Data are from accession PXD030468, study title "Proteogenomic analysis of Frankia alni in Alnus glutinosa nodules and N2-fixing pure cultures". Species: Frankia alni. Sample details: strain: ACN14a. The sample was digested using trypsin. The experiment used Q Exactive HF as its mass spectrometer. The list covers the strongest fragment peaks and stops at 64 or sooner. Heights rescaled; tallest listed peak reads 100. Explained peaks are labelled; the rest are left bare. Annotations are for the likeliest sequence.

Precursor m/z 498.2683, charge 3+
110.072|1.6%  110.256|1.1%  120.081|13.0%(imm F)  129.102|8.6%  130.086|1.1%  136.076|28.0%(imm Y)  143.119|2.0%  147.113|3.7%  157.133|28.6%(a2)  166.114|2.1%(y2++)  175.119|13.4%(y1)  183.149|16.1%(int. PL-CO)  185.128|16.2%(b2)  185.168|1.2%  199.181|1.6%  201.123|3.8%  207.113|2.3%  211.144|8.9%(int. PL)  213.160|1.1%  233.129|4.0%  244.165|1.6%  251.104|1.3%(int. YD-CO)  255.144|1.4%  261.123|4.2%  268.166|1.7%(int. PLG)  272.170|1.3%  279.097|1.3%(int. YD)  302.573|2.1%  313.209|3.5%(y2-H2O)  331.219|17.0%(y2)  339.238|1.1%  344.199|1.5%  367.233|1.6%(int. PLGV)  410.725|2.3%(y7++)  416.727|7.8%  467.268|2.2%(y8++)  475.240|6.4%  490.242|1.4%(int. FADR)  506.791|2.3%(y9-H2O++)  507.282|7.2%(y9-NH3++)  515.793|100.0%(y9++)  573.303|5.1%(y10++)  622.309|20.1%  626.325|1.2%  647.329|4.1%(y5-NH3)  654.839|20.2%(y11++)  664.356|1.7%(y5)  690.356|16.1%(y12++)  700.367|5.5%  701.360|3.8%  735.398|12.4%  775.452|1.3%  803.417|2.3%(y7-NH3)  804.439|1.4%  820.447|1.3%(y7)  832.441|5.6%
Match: IAYDPLGVFADRR
Reliability: 99%
Formula: C68H105N19O19 | Monoisotopic mass: 1491.7834 Da | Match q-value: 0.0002